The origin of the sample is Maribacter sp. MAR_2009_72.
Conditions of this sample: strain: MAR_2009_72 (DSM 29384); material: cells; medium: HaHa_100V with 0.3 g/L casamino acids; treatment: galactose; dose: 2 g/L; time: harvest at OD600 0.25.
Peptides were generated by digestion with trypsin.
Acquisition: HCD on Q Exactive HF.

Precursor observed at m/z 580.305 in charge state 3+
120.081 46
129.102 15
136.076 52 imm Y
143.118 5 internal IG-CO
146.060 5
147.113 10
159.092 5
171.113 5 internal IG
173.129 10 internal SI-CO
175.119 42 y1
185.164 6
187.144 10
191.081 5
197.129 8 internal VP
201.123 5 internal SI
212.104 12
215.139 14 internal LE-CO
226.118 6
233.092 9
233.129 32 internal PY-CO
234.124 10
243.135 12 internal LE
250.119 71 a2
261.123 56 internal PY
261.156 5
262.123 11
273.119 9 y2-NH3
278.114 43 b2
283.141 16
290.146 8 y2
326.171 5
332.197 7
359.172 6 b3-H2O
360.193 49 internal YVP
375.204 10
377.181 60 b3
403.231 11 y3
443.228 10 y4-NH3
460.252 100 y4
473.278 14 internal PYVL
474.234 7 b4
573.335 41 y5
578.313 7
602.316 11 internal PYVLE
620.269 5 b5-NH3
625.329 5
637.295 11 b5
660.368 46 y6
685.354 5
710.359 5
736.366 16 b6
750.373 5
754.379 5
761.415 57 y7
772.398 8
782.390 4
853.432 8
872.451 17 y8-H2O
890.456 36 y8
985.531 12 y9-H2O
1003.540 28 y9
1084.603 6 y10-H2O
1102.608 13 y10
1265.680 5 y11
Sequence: NYVPYVLETSIGLDR, 99%
Monoisotopic mass: 1737.8938 Da
Explained intensity: 79%
Cleavages seen: 13 of 14
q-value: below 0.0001